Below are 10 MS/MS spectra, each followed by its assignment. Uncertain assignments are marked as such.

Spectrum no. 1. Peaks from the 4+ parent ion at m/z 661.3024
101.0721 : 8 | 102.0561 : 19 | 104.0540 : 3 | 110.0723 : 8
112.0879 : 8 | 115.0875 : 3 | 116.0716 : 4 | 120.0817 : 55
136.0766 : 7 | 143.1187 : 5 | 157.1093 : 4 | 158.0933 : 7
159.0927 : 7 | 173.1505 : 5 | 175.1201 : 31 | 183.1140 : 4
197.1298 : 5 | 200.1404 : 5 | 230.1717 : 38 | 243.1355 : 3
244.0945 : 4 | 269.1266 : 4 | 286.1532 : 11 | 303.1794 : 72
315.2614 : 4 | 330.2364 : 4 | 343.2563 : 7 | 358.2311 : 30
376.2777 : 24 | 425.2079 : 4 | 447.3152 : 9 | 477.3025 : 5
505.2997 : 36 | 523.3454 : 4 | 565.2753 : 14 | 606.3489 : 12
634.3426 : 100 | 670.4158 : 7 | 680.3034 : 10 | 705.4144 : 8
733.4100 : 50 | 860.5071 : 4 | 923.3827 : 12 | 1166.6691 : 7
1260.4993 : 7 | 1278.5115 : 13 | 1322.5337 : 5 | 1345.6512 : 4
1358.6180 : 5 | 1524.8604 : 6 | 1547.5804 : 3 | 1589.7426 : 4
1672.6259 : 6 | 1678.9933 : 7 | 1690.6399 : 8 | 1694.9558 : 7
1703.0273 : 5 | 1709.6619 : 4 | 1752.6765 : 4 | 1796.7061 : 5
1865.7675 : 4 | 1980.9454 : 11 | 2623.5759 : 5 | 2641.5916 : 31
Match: [TMT6plex]-QFEVLSTNGDTFLGGEDFDQR, carrying a calcium ion in place of two protons (+37.947 Da) at an undetermined site
P(correct): 90%
Fragment assignments:
y1 175.1201
y2 303.1794
y4 565.2753
y5 680.3034
y8 923.3827
y16 1796.7061
b1 358.2311
b2 505.2997
b3 634.3426
b4 733.4100
b10 1358.6180
y1-H2O 157.1093
y1-NH3 158.0933
y2-NH3 286.1532
a1 330.2364
a2 477.3025
a3 606.3489
a4 705.4144
int. DQ 244.0945
imm Q 101.0721
imm E 102.0561
imm R-NH3 112.0879
imm F 120.0817
intact tag 230.1717

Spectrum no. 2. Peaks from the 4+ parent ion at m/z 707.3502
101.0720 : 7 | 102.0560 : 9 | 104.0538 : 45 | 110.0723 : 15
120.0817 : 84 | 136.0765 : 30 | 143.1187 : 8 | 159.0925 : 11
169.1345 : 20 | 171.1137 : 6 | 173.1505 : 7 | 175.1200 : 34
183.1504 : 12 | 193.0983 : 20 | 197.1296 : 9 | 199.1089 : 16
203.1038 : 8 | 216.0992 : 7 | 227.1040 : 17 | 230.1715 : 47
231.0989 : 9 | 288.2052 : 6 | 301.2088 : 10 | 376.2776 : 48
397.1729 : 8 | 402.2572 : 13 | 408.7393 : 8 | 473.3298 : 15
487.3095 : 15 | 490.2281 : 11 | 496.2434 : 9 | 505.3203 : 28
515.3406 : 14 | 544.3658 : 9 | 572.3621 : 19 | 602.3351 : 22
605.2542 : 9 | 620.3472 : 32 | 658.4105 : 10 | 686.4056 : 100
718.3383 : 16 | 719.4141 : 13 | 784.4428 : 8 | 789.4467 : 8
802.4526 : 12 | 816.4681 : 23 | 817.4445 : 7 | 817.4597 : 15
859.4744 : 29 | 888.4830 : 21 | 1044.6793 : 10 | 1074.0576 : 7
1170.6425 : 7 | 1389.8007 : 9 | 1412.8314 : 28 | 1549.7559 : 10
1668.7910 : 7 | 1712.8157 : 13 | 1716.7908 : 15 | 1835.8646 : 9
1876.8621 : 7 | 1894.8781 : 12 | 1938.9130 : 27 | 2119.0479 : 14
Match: no confident match

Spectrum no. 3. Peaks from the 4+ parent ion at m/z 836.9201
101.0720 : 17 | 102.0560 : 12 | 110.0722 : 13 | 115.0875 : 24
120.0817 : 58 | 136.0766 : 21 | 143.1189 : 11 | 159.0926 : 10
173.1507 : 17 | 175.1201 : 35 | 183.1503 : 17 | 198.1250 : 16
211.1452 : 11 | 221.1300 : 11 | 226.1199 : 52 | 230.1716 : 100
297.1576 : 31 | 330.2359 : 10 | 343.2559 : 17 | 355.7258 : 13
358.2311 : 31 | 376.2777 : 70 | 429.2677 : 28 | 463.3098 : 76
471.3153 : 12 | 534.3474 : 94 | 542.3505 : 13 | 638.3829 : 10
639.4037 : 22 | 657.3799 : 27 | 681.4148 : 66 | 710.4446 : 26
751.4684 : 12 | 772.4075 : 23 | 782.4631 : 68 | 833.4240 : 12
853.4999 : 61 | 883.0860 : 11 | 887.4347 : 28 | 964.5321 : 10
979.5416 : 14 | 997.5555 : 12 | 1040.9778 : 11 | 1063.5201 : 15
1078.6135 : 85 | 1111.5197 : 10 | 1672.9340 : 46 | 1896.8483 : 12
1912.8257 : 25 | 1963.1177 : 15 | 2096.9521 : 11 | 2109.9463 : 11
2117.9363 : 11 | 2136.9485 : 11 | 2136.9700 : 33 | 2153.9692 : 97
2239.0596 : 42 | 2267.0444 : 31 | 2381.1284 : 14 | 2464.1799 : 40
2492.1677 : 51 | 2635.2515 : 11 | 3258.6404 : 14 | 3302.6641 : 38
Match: [TMT6plex]-QAIDDDSNQTGQMVAALAGLPQATFASK[TMT6plex] with a potassium ion in place of a proton (+37.956 Da) (unlocalised)
P(correct): 90%
Fragment assignments:
y1 376.2777
y2 463.3098
y3 534.3474
y4 681.4148
y5 782.4631
y6 853.4999
y8 1078.6135
b1 358.2311
b2 429.2677
b3 542.3505
b4 657.3799
b5 772.4075
b16 1912.8257
b18 2096.9521
b19 2153.9692
b20 2267.0444
b22 2492.1677
y7-NH3 964.5321
b19-NH3 2136.9485
a1 330.2359
a20 2239.0596
a22 2464.1799
int. LP-CO 183.1503
int. PQ-CO 198.1250
int. LP 211.1452
int. PQ 226.1199
int. PQA 297.1576
imm Q 101.0720
imm F 120.0817
intact tag 230.1716

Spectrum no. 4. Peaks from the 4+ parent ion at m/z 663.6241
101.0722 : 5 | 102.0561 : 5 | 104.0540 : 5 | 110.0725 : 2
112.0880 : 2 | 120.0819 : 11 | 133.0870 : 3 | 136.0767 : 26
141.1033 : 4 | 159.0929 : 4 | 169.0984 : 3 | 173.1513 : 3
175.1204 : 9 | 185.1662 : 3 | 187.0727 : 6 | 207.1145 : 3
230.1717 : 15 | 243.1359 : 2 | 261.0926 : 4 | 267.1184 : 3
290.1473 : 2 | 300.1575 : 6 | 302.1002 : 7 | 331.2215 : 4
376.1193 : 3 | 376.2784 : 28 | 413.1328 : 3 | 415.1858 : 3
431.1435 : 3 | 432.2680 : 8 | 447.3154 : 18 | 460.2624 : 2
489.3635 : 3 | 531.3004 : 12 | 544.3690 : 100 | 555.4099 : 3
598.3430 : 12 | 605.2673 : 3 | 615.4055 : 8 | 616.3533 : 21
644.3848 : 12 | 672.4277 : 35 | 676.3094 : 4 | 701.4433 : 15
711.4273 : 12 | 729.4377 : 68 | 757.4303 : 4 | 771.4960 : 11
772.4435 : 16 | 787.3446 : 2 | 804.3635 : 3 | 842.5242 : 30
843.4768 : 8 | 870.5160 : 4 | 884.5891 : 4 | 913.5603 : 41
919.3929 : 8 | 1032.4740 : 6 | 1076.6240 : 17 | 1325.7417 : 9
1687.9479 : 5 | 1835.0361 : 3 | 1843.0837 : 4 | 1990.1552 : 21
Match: [TMT6plex]-TTPSIIAYM[Oxidation]EDGEILVGAPAK[TMT6plex] picked at isotope +1
P(correct): 90%
Fragment assignments:
y1 376.2784
y2 447.3154
y3 544.3690
y4 615.4055
y5 672.4277
y6 771.4960
y7 884.5891
b1 331.2215
b2 432.2680
b4 616.3533
b5 729.4377
b6 842.5242
b7 913.5603
b8 1076.6240
b4-H2O 598.3430
b5-H2O 711.4273
a5 701.4433
int. AP-CO 141.1033
int. AP 169.0984
int. GE 187.0727
int. EI 243.1359
int. GEI 300.1575
int. EDG 302.1002
int. DGEI 415.1858
int. EDGE 431.1435
imm E 102.0561
imm M 104.0540
imm Y 136.0767
intact tag 230.1717

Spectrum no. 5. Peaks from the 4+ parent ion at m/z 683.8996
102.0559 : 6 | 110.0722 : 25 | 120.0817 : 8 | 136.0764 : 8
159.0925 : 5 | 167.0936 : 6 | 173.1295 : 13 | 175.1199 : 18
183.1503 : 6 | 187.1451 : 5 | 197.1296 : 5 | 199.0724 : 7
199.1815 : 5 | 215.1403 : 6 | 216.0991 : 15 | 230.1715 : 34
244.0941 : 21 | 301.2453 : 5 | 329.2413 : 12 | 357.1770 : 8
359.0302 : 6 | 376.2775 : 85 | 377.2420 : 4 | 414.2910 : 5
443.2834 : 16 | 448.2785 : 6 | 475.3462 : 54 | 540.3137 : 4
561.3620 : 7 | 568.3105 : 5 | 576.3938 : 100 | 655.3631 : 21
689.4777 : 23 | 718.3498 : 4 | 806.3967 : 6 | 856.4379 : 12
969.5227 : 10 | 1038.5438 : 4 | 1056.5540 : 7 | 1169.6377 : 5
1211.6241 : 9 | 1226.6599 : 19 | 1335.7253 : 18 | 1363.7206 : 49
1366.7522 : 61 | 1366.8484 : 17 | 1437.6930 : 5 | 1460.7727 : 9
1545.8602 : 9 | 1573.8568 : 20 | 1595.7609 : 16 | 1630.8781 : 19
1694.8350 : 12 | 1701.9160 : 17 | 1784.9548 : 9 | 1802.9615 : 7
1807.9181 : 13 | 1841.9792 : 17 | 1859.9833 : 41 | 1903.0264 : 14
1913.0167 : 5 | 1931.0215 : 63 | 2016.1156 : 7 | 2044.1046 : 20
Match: [TMT6plex]-VNPN[Deamidated]GSGISLGHPIGATGALITVK[TMT6plex]
P(correct): 98%
Error: +2.0 ppm
Fragment assignments:
y1 376.2775
y2 475.3462
y3 576.3938
y4 689.4777
b1 329.2413
b2 443.2834
b4 655.3631
b7 856.4379
b8 969.5227
b9 1056.5540
b10 1169.6377
b11 1226.6599
b12 1363.7206
b13 1460.7727
b14 1573.8568
b15 1630.8781
b16 1701.9160
b17 1802.9615
b18 1859.9833
b19 1931.0215
b20 2044.1046
b9-H2O 1038.5438
b17-H2O 1784.9548
b18-H2O 1841.9792
b19-H2O 1913.0167
a1 301.2453
a12 1335.7253
a14 1545.8602
a19 1903.0264
a20 2016.1156
int. IT-CO 187.1451
int. IT-H2O 197.1296
int. IT 215.1403
imm H 110.0722
intact tag 230.1715

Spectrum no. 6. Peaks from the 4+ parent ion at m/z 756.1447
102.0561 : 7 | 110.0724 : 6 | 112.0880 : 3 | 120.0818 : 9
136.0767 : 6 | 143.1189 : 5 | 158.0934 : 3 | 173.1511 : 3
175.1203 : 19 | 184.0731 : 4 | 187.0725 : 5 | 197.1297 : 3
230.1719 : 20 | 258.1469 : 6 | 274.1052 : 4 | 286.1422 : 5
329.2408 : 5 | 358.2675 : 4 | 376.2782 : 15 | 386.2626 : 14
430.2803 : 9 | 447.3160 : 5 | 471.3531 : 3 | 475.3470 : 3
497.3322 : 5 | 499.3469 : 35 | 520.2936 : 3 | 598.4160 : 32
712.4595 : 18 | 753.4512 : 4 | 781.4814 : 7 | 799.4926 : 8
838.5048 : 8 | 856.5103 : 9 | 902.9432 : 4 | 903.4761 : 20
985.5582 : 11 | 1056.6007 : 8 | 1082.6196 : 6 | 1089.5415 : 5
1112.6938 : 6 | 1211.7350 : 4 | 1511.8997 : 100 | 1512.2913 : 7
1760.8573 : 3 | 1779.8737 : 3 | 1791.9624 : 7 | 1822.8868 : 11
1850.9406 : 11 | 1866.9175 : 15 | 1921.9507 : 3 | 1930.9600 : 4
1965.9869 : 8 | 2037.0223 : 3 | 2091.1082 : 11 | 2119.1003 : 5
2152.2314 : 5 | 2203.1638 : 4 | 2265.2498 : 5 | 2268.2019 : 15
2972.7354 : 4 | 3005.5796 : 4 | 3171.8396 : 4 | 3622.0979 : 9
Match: [TMT6plex]-GVLVNSGEAVGVIAAQSIGEPGTQLTMR plus a calcium ion in place of two protons (+37.947 Da), site not determined
P(correct): 40%
Fragment assignments:
y1 175.1203
y4 520.2936
y8 903.4761
y18 1866.9175
y19 1965.9869
y20 2037.0223
b2 386.2626
b3 499.3469
b4 598.4160
b5 712.4595
b6 799.4926
b7 856.5103
b8 985.5582
b9 1056.6007
b20 2119.1003
y1-NH3 158.0934
b6-H2O 781.4814
b7-H2O 838.5048
a2 358.2675
a3 471.3531
a20 2091.1082
int. SIG 258.1469
int. SGE 274.1052
imm E 102.0561
imm R-NH3 112.0880
intact tag 230.1719

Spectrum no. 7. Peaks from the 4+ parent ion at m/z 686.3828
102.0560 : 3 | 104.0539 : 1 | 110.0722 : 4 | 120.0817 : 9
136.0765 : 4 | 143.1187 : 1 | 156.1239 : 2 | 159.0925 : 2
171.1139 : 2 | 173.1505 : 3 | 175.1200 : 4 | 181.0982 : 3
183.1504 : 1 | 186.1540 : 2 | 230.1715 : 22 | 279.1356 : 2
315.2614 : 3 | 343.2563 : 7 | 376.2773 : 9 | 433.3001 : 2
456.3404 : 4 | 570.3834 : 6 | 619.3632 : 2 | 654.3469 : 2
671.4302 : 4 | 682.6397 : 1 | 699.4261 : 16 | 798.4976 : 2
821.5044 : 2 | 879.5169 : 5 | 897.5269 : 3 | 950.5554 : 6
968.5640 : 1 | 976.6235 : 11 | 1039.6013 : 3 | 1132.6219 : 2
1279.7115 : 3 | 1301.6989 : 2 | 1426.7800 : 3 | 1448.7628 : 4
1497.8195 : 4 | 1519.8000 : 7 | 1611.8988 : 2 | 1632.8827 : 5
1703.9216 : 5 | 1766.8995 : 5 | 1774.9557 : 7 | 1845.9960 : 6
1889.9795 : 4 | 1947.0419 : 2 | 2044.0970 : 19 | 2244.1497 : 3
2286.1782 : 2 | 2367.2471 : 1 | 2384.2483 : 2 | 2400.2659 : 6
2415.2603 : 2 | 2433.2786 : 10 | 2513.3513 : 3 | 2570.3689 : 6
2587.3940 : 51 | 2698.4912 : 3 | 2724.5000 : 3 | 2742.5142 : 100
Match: [TMT6plex]-IINEPTAAALAFGMDK[TMT6plex]NEK[TMT6plex] + a sodium ion in place of a proton (+21.982 Da) (site open)
P(correct): 90%
Fragment assignments:
y1 376.2773
y3 619.3632
y4 976.6235
y7 1301.6989
y8 1448.7628
y9 1519.8000
y10 1632.8827
y11 1703.9216
y12 1774.9557
y13 1845.9960
y14 1947.0419
y15 2044.0970
y18 2400.2659
b1 343.2563
b2 456.3404
b3 570.3834
b4 699.4261
b6 897.5269
b7 968.5640
b8 1039.6013
b15 1766.8995
b18 2367.2471
b6-H2O 879.5169
b7-H2O 950.5554
a1 315.2614
a4 671.4302
parent 2742.5142
imm E 102.0560
imm M 104.0539
imm F 120.0817
intact tag 230.1715

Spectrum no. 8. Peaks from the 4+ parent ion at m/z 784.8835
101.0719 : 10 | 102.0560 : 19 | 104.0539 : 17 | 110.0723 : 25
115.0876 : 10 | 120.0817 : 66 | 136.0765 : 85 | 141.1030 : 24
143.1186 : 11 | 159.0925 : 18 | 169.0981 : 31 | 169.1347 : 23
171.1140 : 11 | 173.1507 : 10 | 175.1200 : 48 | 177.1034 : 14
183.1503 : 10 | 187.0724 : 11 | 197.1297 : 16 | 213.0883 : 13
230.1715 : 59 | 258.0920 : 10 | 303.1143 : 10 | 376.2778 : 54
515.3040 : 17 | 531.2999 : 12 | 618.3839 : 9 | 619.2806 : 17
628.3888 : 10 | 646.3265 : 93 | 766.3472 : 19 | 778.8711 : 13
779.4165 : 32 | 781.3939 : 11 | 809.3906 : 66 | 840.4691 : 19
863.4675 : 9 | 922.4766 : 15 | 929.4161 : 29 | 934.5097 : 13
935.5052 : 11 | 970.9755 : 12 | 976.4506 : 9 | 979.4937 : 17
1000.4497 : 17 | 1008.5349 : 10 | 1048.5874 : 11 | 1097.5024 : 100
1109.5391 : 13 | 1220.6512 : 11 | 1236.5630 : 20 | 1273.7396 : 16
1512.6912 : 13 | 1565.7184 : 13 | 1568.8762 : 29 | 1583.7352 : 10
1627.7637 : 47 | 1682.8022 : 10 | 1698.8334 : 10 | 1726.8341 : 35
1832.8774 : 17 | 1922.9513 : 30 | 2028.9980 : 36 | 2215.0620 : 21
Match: [TMT6plex]-TAEDYLGEPVTEAVITVPAYFNDSQR + a sodium ion in place of a proton (+21.982 Da) (site open)
P(correct): 90%
Fragment assignments:
y1 175.1200
y5 619.2806
y6 766.3472
y7 929.4161
y8 1000.4497
y9 1097.5024
y16 1832.8774
y18 2028.9980
y20 2215.0620
b3 531.2999
b4 646.3265
b5 809.3906
b6 922.4766
b7 979.4937
b13 1627.7637
b14 1726.8341
b16-H2O 1922.9513
a5 781.3939
a14 1698.8334
int. PA-CO 141.1030
int. LG-CO 143.1186
int. PA 169.0981
int. PV-CO 169.1347
int. LG 171.1140
int. GE 187.0724
int. PV 197.1297
imm Q 101.0719
imm E 102.0560
imm F 120.0817
imm Y 136.0765
intact tag 230.1715

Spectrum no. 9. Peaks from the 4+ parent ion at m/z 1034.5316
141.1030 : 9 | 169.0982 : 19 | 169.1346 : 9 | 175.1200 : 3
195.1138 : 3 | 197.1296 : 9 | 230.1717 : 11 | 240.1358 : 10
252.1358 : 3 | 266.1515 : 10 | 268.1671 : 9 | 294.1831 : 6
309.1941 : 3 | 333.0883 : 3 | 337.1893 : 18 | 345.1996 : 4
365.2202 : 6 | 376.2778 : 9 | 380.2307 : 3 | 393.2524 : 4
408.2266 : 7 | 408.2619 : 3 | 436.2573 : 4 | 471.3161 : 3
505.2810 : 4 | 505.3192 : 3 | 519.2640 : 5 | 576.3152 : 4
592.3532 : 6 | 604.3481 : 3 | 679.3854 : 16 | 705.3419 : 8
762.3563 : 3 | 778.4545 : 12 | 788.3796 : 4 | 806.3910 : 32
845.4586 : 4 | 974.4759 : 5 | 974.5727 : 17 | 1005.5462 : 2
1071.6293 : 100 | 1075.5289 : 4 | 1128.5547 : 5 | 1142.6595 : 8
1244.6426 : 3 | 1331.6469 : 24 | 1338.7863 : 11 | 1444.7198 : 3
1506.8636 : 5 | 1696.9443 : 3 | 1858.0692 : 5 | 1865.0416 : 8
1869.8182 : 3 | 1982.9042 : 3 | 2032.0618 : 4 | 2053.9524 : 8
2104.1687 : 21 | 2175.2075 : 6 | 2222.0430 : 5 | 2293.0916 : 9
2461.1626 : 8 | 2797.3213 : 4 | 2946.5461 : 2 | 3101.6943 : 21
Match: [TMT6plex]-DSSWTPATANALC[Carbamidomethyl]DGALAPAAPAPAPAPVAPPVVSSEK[TMT6plex] with a sodium ion in place of a proton (+21.982 Da) (unlocalised)
P(correct): 90%
Fragment assignments:
y1 376.2778
y2 505.3192
y3 592.3532
y4 679.3854
y5 778.4545
y7 974.5727
y8 1071.6293
y9 1142.6595
y11 1338.7863
y13 1506.8636
b1 345.1996
b3 519.2640
b4 705.3419
b5 806.3910
b7 974.4759
b8 1075.5289
b11 1331.6469
b12 1444.7198
b16 1869.8182
b17 1982.9042
b18 2053.9524
b20 2222.0430
b21 2293.0916
b23 2461.1626
b27 2797.3213
b5-H2O 788.3796
b9-H2O 1128.5547
int. PA-CO 141.1030
int. PA 169.0982
int. PV-CO 169.1346
int. PP 195.1138
int. PV 197.1296
int. APA 240.1358
int. PAP 266.1515
int. APV 268.1671
int. PPV 294.1831
int. PAAP 337.1893
int. PAPV 365.2202
int. PPVV 393.2524
int. PAAPA 408.2266
int. PAPVA 436.2573
int. PAAPAP 505.2810
intact tag 230.1717

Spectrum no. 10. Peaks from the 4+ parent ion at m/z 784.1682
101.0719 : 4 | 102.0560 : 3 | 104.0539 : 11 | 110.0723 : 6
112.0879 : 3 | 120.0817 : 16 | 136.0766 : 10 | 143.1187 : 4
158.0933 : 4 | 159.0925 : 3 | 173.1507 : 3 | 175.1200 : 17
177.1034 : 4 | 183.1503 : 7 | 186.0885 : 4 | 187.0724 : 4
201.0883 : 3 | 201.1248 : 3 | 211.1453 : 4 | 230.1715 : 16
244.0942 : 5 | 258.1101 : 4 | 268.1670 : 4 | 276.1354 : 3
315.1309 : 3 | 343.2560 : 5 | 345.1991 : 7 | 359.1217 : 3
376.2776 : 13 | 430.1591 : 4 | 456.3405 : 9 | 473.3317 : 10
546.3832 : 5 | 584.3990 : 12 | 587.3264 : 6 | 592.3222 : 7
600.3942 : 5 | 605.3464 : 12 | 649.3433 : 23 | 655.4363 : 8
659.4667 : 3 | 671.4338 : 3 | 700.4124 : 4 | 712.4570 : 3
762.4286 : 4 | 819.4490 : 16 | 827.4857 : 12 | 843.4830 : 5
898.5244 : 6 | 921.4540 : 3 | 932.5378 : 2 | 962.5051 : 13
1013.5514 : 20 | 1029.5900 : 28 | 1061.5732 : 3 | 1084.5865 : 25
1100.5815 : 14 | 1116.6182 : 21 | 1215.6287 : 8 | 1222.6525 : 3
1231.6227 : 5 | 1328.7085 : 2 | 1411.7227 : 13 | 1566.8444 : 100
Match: [TMT6plex]-LIQAGDADAM[Oxidation]LAGGAESTVSPLGIGGFAAAR picked at isotope +1
P(correct): 90%
Fragment assignments:
y1 175.1200
y6 592.3222
y7 649.3433
y8 762.4286
y9 819.4490
y10 932.5378
y11 1029.5900
y12 1116.6182
b1 343.2560
b2 456.3405
b3 584.3990
b4 655.4363
b5 712.4570
b6 827.4857
b7 898.5244
b8 1013.5514
b9 1084.5865
b10 1231.6227
y1-NH3 158.0933
int. PL-CO 183.1503
int. AGG 186.0885
int. DA 187.0724
int. AE 201.0883
int. TV 201.1248
int. PL 211.1453
int. AGD 244.0942
int. ADA 258.1101
int. PLG 268.1670
int. GFA 276.1354
int. AGDA 315.1309
int. GDAD 359.1217
imm Q 101.0719
imm E 102.0560
imm M 104.0539
imm R-NH3 112.0879
imm F 120.0817
intact tag 230.1715

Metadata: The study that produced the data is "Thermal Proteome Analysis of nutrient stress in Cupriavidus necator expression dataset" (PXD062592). The specimen is from Cupriavidus necator H16. Digest: trypsin. Data acquired on Q Exactive. Fragment m/z values are singly charged equivalents where a charge could be assigned, and as recorded otherwise.